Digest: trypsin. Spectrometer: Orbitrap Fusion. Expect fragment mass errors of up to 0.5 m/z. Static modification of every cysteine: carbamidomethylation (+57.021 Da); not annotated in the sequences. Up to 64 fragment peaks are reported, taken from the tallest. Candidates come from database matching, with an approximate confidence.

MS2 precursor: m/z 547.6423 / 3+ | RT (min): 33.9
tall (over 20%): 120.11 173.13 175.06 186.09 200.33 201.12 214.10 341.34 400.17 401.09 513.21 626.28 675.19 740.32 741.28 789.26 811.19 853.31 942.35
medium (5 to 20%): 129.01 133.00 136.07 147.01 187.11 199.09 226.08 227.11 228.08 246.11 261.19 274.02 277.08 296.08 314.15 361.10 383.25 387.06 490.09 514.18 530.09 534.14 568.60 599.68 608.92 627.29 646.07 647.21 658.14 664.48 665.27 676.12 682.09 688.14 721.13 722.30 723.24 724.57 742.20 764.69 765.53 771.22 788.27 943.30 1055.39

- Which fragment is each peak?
  175.06 (y1), 400.17 (y3), 513.21 (y4), 626.28 (y5), 740.32 (y6), 853.31 (y7), 214.10 (b2), 361.10 (b3), 490.09 (b4), 675.19 (b6), 788.27 (b7), 658.14 (b6-NH3), 186.09 (a2), 120.11 (imm. F), 401.09 (y3 13C), 514.18 (y4 13C), 676.12 (b6 13C), 741.28 (y6 13C)

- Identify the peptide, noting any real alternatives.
    NVFEANILNLLPQR (99%)

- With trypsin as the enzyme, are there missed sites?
  Zero missed sites.

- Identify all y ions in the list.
  y1, y3, y4, y5, y6 and y7.

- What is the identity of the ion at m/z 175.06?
  Peak at m/z 175.06, assigned y1: the last residue (R), charge 1+.

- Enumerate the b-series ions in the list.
  b2, b3, b4, b6 and b7.